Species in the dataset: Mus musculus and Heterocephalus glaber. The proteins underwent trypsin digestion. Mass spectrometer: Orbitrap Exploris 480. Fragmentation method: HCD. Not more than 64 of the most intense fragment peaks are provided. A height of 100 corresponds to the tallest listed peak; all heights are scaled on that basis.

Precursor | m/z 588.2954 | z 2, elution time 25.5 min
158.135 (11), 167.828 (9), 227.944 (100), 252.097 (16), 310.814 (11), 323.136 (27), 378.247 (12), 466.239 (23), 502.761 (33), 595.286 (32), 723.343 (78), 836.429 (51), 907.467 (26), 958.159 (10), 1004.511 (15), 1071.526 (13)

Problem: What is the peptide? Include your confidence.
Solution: NGPALQEAYGR - confident

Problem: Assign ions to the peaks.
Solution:
252.10  b3-NH3
323.14  b4-NH3
466.24  y4
502.76  y9++
595.29  y5
723.34  y6
836.43  y7
907.47  y8
1004.51  y9

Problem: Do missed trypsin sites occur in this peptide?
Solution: The peptide contains none.

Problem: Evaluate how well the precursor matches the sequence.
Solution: The deviation from the calculated m/z of 588.2938 is +2.7 ppm.